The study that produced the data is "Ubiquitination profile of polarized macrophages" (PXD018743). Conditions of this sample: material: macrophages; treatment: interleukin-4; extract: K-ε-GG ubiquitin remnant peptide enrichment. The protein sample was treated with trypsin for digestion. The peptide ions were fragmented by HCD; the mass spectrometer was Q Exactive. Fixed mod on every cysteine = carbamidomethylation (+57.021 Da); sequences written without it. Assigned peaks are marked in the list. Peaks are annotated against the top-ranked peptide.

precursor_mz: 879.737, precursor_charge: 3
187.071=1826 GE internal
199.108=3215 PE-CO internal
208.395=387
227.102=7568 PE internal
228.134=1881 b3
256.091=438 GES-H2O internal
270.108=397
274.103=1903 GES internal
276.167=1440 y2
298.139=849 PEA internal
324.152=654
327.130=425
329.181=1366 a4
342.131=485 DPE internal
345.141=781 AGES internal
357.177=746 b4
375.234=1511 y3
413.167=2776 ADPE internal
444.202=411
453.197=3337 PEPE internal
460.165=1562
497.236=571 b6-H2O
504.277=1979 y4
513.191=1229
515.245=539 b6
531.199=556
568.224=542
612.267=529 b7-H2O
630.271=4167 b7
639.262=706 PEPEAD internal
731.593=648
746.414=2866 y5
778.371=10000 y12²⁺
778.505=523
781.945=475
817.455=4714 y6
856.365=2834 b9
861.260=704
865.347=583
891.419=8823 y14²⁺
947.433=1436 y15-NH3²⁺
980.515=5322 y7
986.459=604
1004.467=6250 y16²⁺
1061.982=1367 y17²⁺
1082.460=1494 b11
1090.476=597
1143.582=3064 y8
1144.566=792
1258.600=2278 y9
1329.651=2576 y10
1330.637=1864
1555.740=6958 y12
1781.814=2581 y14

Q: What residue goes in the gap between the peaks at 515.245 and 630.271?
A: gap=115.026; residue=aspartate (D); residue mass=115.027

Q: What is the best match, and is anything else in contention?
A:
* VAGESADPEPEPEADYYAK(gg)EVTR: secure, 99%

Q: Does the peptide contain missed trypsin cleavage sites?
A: The peptide contains none.